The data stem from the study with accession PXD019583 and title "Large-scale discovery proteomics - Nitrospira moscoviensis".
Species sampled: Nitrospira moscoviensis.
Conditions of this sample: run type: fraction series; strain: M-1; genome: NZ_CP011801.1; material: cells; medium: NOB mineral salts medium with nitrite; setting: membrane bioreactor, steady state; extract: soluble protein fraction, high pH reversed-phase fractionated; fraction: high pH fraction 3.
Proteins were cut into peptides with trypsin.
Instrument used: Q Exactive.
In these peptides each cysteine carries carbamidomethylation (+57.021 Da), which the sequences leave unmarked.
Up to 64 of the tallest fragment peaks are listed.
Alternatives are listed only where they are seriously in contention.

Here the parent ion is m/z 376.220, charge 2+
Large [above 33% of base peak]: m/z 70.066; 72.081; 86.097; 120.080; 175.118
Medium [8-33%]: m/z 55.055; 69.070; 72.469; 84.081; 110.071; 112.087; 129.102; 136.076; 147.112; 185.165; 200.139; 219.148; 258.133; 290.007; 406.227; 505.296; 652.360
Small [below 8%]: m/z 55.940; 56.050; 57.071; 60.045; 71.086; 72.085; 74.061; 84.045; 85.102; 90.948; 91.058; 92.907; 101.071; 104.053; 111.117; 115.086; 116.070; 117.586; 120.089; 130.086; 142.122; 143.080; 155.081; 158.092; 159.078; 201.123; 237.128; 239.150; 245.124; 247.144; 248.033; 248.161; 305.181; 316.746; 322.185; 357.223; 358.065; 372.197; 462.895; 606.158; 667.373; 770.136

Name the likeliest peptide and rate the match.
1. VFVTGTK (99%)

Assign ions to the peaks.
Imm-V = 72.08 | Imm-F = 120.08 | a2 = 219.15 | Imm-K-NH3 = 84.08 | y1-H2O = 129.10 | y5 = 505.30 | y1 = 147.11 | y4 = 406.23 | y6 = 652.36 | y1-NH3 = 130.09 | Imm-T = 74.06 | b2 = 247.14 | y3 = 305.18 | y2 = 248.16

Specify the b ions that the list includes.
b2.

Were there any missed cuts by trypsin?
Missed sites: 0.

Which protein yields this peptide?
Ferredoxin--NAD(+) reductase (NITMOv2_1384, A0A0K2GA10), residues 109 to 115.